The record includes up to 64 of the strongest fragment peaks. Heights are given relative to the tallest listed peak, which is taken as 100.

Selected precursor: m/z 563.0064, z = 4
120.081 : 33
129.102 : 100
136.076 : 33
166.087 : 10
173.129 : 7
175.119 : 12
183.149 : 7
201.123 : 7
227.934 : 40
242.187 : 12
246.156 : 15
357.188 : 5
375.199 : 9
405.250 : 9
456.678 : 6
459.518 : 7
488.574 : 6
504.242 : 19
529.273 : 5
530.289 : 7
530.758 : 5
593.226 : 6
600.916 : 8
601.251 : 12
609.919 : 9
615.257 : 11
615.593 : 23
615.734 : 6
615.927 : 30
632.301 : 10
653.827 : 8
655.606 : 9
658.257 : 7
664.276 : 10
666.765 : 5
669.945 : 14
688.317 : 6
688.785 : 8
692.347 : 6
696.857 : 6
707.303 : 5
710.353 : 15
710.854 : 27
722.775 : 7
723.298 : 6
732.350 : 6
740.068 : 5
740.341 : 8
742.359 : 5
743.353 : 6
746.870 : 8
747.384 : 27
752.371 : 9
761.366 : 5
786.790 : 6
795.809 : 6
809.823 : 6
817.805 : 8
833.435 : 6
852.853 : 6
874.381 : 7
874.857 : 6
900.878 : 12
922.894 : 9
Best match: LKYPLEEFTTDNQQEEAR with a calcium ion in place of two protons (+37.947 Da) (unlocalised)
Reliability: 0.90
Protein: 4-aminobutyrate aminotransferase, mitochondrial (Abat, P61922) | Residues: 251-268 | Protein's organism: Mus musculus | Observed mass: 2247.996 Da
Matched peaks: 120.081: F immonium | 136.076: Y immonium | 504.242: y4 | 246.156: y2 | 175.119: y1 | 242.187: b2 | 632.301: y5 | 405.250: b3 | 922.894: y15++ | 375.199: y3 | 357.188: y3-H2O

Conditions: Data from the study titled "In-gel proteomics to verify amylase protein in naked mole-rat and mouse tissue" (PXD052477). Species listed for the study: Mus musculus and Heterocephalus glaber. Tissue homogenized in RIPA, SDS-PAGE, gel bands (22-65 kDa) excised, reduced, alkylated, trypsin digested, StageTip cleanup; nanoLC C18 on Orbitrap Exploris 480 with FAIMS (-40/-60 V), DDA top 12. Sample details: extract: in-gel tryptic digest. The enzyme used for digestion was trypsin. Setup: Orbitrap Exploris 480, HCD.